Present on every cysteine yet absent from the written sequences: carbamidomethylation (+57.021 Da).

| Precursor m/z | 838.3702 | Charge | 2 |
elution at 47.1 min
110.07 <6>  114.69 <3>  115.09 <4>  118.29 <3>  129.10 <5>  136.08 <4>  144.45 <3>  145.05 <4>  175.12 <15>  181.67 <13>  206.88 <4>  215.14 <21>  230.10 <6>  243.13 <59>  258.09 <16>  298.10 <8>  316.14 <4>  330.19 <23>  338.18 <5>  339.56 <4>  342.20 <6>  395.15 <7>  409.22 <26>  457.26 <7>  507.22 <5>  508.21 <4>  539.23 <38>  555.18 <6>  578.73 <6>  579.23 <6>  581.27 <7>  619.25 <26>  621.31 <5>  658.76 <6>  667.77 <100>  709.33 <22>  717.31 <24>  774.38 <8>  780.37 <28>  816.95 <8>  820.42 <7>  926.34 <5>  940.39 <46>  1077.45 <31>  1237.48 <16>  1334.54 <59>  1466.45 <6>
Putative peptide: IEVPCHCAGAGDAYR - firm
Error: +0.9 ppm
Explained intensity: 82%
Bonds covered: 11 of 14
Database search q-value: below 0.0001
Protein: Metallothionein (mymT, P9WK09)
Location: 28-42
Taxon: Mycobacterium tuberculosis
Precursor neutral mass: 1674.726 Da
Stretches of unproven order: I1-E2, G9-A10, G11-D12
Marked peaks:
mz,ion
110.07,immonium H
136.08,immonium Y
175.12,y1
215.14,a2
230.10,internal PC-CO
243.13,b2
258.09,internal PC
298.10,internal CH
338.18,y2
342.20,b3
395.15,internal PCH
409.22,y3
507.22,y4-NH3
539.23,y10²⁺
555.18,internal PCHC
581.27,y5
619.25,y11²⁺
658.76,y12-H2O²⁺
667.77,y12²⁺
709.33,y7
717.31,y13²⁺
780.37,y8
940.39,y9
1077.45,y10
1237.48,y11
1334.54,y12

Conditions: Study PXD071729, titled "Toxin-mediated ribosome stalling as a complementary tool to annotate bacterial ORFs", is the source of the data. This sample is of Mycobacterium tuberculosis H37Rv origin. Protein digestion was performed with trypsin. Acquisition was done on Orbitrap Eclipse.